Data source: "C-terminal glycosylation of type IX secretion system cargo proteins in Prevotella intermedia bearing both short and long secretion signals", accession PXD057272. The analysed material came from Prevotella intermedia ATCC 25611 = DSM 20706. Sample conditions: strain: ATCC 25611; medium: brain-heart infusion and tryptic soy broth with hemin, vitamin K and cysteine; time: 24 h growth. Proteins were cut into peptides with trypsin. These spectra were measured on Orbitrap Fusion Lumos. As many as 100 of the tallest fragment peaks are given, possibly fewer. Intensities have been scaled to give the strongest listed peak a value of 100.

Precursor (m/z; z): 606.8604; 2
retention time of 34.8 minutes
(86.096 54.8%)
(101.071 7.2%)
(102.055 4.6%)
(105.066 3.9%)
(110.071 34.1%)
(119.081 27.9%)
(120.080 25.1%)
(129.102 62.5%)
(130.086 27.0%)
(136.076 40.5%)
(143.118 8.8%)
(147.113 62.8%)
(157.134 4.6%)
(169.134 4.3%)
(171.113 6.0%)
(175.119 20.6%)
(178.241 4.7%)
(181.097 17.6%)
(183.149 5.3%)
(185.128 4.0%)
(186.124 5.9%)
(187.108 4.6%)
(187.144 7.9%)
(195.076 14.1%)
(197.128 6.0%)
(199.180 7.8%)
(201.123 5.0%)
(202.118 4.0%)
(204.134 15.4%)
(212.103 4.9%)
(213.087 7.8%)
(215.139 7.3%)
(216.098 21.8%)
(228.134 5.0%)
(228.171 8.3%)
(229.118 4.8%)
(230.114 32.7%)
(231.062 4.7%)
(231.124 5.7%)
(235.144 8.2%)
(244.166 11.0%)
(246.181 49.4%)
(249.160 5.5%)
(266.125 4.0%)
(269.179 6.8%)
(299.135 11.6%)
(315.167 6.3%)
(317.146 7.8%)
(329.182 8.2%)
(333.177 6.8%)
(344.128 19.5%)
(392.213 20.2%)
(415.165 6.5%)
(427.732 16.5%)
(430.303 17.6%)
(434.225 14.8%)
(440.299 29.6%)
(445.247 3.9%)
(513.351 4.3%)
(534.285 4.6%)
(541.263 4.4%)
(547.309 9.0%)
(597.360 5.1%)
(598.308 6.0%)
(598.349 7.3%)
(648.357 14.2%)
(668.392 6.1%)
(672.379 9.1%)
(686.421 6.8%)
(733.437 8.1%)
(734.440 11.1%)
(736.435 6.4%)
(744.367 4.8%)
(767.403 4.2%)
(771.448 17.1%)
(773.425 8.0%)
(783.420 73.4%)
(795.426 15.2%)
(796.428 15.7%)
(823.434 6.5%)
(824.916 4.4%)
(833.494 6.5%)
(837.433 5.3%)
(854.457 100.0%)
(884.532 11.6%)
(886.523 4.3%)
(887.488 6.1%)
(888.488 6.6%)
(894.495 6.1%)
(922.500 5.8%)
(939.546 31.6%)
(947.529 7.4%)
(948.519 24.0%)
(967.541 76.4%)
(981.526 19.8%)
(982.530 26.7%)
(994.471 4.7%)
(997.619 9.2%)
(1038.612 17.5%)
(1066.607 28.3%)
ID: RVAIPMDAIVK - 99%
Molecular formula: C54H97N15O14S
Monoisotopic mass: 1211.7060 Da
Mass error: +0.2 ppm
Explained intensity: 50%
Cleavages seen: 7 of 10
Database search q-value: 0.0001
From protein: DUF4230 domain-containing protein (CTM50_12105, A0A2D3NFE1)
Taxon: Prevotella intermedia
Order not fixed by the main ion series: R1-I4
Peak identities: 86.096: imm L/I; 129.102: y1-H2O; 130.086: y1-NH3; 143.118: int(VA-CO); 147.113: y1; 157.134: int(AI-CO); 171.113: int(VA); 185.128: int(AI); 228.171: y2-H2O; 246.181: y2; 269.179: b5^2; 344.128: int(PMD); 392.213: b7^2; 415.165: int(PMDA); 427.732: b8^2; 430.303: y4; 440.299: b4; 598.349: precursor-NH3^2; 668.392: b6; 773.425: y7; 783.420: b7; 837.433: b8-NH3; 854.457: b8; 939.546: a9; 967.541: b9; 1038.612: y10-H2O; 1066.607: b10
Looks chimeric with: SQLIVNGNVIR/2 at m/z 606.86, with 175.119: y1; 216.098: b2; 329.182: b3; 672.379: y6; 771.448: y7; 884.532: y8; 997.619: y9